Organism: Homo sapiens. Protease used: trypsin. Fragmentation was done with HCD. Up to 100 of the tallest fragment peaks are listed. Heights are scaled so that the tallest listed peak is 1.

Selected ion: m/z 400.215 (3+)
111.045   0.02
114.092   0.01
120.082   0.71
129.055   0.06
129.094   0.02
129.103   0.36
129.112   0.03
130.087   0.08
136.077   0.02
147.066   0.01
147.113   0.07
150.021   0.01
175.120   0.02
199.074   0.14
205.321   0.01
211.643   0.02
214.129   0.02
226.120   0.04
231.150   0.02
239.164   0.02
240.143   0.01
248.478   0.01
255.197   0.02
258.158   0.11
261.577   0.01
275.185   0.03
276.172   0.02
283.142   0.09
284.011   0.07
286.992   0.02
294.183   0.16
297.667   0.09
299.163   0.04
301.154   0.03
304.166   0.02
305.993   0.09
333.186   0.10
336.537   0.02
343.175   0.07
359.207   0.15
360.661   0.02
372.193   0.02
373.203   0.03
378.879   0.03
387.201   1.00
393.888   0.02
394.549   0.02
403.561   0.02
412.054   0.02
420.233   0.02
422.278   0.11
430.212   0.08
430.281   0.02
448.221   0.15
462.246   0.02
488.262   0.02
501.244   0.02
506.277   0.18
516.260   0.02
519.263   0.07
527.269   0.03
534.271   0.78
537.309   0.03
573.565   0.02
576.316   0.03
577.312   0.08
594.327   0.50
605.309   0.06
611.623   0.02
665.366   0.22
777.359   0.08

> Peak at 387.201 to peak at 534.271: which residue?
It works out to 147.070, which fits phenylalanine (F) (residue mass 147.068).

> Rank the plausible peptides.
{"RTEFAGDKFK": 0.99}

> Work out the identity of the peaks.
120.08,imm(F)
129.10,y1-H2O
129.11,a1
130.09,y1-NH3
147.11,y1
211.64,y3++
258.16,b2
276.17,y2-H2O
294.18,y2
297.67,y5++
301.15,internal GDK
333.19,y6++
359.21,a3
372.19,internal AGDK
387.20,b3
422.28,y3
448.22,internal GDKF
506.28,a4
516.26,b4-H2O
534.27,b4
537.31,y4
576.32,y5-H2O
577.31,a5
594.33,y5
605.31,b5
665.37,y6
777.36,b7

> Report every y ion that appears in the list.
y1, y2, y3, y4, y5 and y6.

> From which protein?
Mitochondrial import inner membrane translocase subunit TIM44 (TIMM44, O43615), residues 210 to 219.